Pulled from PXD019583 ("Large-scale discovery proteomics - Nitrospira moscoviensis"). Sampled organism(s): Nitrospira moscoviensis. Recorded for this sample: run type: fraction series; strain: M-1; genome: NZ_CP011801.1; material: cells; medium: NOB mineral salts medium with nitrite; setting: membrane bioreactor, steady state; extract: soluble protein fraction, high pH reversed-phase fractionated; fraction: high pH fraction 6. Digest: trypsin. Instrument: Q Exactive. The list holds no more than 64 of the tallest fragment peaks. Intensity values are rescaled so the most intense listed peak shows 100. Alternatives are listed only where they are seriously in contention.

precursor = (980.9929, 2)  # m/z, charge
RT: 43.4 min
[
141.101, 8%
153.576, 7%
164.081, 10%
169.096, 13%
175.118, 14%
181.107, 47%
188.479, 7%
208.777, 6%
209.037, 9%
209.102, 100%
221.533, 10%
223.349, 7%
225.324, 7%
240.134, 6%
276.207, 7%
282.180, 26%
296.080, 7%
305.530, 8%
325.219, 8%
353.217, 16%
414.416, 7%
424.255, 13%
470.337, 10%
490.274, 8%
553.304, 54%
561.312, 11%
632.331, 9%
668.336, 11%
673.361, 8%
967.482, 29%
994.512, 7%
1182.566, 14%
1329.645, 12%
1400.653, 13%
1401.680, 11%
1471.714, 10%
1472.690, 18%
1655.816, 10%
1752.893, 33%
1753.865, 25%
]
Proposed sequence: HAPALAAFTNPTTN[+0.9840]SYKR
Posterior probability: 98%
PTMs: deamidation on N14; Calculated monoisotopic mass: 1959.9803 Da; Mass error: -4.6 ppm; Bond coverage: 10 of 17; Source protein: Glutamine synthetase (glnA, A0A0K2G9R8); Position in protein: 303-320; Species: Nitrospira moscoviensis; Order taken from the database: H1-A2, A4-L5, T9-N10, P11-T13, S15-K17
Peak annotations:
| m/z | ion |
|---|---|
| 141.101 | int(AP-CO) |
| 169.096 | int(AP) |
| 175.118 | y1 |
| 181.107 | a2 |
| 209.102 | b2 |
| 240.134 | int(APA) |
| 282.180 | int(PAL) |
| 353.217 | int(APAL) |
| 424.255 | int(PALAA) |
| 490.274 | b5 |
| 553.304 | y4 |
| 561.312 | b6 |
| 668.336 | y5 |
| 967.482 | y8 |
| 994.512 | b10 |
| 1182.566 | y10 |
| 1329.645 | y11 |
| 1400.653 | y12 |
| 1471.714 | y13 |
| 1655.816 | y15 |
| 1752.893 | y16 |